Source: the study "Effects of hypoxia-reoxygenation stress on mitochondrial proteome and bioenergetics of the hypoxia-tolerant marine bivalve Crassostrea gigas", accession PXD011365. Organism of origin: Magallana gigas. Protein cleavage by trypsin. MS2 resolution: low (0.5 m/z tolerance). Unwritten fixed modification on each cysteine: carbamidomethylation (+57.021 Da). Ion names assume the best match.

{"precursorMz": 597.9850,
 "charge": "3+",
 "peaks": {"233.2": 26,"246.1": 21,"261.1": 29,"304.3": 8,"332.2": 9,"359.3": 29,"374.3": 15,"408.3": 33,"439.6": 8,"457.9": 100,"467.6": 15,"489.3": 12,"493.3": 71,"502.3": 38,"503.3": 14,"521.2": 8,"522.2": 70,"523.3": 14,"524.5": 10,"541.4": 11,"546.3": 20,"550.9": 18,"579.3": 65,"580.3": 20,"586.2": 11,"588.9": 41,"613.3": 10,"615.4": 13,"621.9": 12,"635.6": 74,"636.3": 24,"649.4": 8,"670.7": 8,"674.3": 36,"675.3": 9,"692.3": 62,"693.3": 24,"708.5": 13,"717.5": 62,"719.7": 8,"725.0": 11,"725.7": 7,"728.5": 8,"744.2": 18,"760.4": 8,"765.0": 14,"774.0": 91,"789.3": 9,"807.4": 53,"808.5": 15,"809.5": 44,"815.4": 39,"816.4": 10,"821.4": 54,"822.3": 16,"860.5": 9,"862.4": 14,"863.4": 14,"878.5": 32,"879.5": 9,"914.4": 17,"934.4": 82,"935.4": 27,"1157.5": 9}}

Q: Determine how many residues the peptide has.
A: 16 residues long.

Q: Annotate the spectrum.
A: 246.1 y2 +AR | 359.3 y3 +L | 522.2 y4 +Y | 692.3 y6 +GL | 807.4 y7 +D | 878.5 y8 +A | 439.6 y8²⁺ | 489.3 y9²⁺ +V | 613.3 b5 | 744.2 b6 +M | 815.4 b7 +A | 408.3 b7²⁺ | 914.4 b8 +V | 457.9 b8²⁺ | 493.3 b9²⁺ +A | 550.9 b10²⁺ +D | 1157.5 b11 +G | 579.3 b11²⁺ | 636.3 b12²⁺ +L | 717.5 b13²⁺ +Y | 774.0 b14²⁺ +L | 809.5 b15²⁺ +A | 674.3 y6-H2O | 860.5 y8-H2O | 708.5 b13-H2O²⁺ | 765.0 b14-H2O²⁺ | 523.3 y4 M+1 | 675.3 y6-H2O M+1 | 693.3 y6 M+1 | 808.5 y7 M+1 | 816.4 b7 M+1 | 879.5 y8 M+1

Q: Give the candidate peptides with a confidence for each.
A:
1. RVDEIMAVADGLYLAR [confident, 99%]

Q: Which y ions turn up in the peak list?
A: y2, y3, y4, y6, y7, y8 and y9.

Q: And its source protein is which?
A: Pyruvate kinase (A0A8W8ITB4), residues 262 to 277 (not unique: other genes encoding it, 1).

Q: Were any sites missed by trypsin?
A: After R1; 1 in total.